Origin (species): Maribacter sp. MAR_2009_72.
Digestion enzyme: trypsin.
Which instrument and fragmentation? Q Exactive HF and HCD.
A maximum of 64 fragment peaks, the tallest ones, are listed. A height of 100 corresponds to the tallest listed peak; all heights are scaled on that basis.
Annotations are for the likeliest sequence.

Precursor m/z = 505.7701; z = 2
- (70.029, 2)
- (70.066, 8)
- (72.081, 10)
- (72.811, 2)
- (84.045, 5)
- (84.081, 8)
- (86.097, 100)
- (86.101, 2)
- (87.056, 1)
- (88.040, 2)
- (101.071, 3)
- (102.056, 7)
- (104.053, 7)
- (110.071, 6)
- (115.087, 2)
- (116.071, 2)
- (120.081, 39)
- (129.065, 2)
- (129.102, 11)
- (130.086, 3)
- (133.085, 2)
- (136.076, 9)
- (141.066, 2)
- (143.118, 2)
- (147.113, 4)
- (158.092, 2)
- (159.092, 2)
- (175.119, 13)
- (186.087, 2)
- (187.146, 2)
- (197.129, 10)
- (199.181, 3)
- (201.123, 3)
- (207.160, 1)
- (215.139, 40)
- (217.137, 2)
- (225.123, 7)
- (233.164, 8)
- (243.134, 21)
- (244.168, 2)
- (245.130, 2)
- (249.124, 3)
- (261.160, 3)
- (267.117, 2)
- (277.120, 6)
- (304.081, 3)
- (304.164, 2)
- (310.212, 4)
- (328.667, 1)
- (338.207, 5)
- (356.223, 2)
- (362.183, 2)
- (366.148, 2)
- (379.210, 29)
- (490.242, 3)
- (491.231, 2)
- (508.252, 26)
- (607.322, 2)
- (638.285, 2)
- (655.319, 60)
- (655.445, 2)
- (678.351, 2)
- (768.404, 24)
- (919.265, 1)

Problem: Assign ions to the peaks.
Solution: {"E-H2O immonium": 84.05, "L/I immonium": 86.10, "a1": 102.06, "F immonium": 120.08, "y1-NH3": 158.09, "y1": 175.12, "a2": 215.14, "b2-H2O": 225.12, "int(IF-CO)": 233.16, "b2": 243.13, "int(FE-CO)": 249.12, "int(IF)": 261.16, "int(FE)": 277.12, "b3-H2O": 338.21, "y3-NH3": 362.18, "y3": 379.21, "y4-H2O": 490.24, "y4": 508.25, "y5": 655.32, "y6": 768.40}

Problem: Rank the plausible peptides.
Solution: ELIFEGFR (confidence 99%)

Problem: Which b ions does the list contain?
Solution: b2.

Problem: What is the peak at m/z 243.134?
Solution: At m/z 243.134 the ion is b2, which denotes the first 2 residues (EL), charge 1+.